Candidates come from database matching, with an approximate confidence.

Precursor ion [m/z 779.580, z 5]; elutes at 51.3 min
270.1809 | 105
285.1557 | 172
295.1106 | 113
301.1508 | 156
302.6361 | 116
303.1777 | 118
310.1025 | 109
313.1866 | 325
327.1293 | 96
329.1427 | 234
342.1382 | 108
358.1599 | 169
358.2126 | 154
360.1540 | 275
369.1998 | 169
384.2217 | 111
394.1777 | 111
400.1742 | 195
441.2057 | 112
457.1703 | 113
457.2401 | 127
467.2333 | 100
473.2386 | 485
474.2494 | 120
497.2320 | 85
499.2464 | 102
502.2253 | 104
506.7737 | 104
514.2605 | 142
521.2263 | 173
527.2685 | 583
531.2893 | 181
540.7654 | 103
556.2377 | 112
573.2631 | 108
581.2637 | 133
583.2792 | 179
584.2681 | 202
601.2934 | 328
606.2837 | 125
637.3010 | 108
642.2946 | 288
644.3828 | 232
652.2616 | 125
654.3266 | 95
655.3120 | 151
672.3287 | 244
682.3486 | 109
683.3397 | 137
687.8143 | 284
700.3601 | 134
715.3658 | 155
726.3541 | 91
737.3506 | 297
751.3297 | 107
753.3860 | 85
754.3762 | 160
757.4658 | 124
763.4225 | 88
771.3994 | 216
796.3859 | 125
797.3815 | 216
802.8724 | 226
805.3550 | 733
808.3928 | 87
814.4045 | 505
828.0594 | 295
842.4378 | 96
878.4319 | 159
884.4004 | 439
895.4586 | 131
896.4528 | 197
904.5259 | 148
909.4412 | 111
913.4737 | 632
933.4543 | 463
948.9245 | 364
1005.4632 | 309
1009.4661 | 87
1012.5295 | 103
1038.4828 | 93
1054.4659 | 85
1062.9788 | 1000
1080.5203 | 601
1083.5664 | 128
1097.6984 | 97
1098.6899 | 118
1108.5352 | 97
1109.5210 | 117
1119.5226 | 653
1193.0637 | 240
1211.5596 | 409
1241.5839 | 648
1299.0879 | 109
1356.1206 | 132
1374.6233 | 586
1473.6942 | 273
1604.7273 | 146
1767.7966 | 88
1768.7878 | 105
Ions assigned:
369.1998 y3
527.2685 y5
642.2946 y6
805.3550 y7
933.4543 y8
467.2333 y8^2
1080.5203 y9
540.7654 y9^2
1211.5596 y10
606.2837 y10^2
1374.6233 y11
687.8143 y11^2
1473.6942 y12
737.3506 y12^2
1604.7273 y13
802.8724 y13^2
1767.7966 y14
884.4004 y14^2
948.9245 y15^2
1005.4632 y16^2
1062.9788 y17^2
1119.5226 y18^2
1193.0637 y19^2
1241.5839 y20^2
828.0594 y20^3
1299.0879 y21^2
1356.1206 y22^2
313.1866 b4
514.2605 b6
601.2934 b7
700.3601 b8
814.4045 b9
913.4737 b10
1012.5295 b11
1083.5664 b12
394.1777 y7-18^2
1054.4659 y17-17^2
497.2320 b6-17
583.2792 b7-18
584.2681 b7-17
682.3486 b8-18
683.3397 b8-17
796.3859 b9-18
797.3815 b9-17
895.4586 b10-18
896.4528 b10-17
270.1809 int. VVA
285.1557 int. AVN
295.1106 int. YM
301.1508 int. NSV
327.1293 int. NDP
329.1427 int. VND
358.1599 int. DLE
358.2126 int. PFI
360.1540 int. DPF
384.2217 int. NVVA
473.2386 int. DPFI
521.2263 int. DLEY
715.3658 int. PFIDLE
1768.7878 y14 isotope
Likeliest peptide: AAVASNSVNVVAVNDPFIDLEYMVYMFKYDSAHGR via the M+1 peak (prob. 98%)
Chemical formula: C175H262N44O53S2 | Theoretical neutral mass: 3891.8600 Da

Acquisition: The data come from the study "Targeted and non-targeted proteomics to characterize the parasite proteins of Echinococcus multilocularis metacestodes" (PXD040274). In terms of species, the sample is from Echinococcus multilocularis. Enzyme: trypsin. Fragment ions were generated by HCD.